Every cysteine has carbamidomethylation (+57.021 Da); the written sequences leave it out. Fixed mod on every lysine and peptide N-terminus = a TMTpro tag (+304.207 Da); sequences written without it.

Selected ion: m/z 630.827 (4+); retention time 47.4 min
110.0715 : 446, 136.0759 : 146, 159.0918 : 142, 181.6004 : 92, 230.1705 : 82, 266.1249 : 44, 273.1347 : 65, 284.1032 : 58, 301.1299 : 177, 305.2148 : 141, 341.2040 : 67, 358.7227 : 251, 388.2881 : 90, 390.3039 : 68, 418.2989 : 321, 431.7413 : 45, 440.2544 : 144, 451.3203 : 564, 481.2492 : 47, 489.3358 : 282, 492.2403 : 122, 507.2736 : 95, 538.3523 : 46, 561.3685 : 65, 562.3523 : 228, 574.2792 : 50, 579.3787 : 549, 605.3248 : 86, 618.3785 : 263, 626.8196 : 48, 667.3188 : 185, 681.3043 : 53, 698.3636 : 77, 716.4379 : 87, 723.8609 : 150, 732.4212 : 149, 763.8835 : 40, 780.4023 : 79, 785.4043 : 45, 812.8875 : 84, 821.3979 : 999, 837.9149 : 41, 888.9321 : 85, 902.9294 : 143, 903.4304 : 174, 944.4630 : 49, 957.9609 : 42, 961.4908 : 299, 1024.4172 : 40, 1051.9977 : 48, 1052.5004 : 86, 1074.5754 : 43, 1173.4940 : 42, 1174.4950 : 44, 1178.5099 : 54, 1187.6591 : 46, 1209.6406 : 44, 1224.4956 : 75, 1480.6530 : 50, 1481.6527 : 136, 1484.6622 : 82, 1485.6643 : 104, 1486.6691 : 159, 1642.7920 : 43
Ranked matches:
* IAENNDLLWMDYHQK with a sodium ion in place of a proton (+21.982 Da) (unlocalised) (0.90)
Protein: Myc box-dependent-interacting protein 1 (Bin1, O08539); Protein positions: 103-117
Peak identities:
immonium H 110.0715
immonium Y 136.0759
immonium W 159.0918
HQ internal 266.1249
YH-CO internal 273.1347
YH internal 301.1299
cleaved tag 305.2148
y3^2 358.7227
a1 390.3039
b1 418.2989
y4-NH3^2 431.7413
y4^2 440.2544
y1 451.3203
b2 489.3358
y2-H2O 561.3685
y2-NH3 562.3523
y6^2 574.2792
y2 579.3787
b3 618.3785
y7^2 667.3188
y3 716.4379
y8^2 723.8609
b4 732.4212
y9^2 780.4023
y10^2 837.9149
b6-NH3 944.4630
b6 961.4908
y14^2 1051.9977
y14^2 iso1 1052.5004
b7 1074.5754
b8 1187.6591

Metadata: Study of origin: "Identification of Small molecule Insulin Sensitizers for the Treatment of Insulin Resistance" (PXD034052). The origin of the sample is Mus musculus. Protein digestion was performed with trypsin. Acquisition details: instrument Orbitrap Eclipse, fragmentation HCD.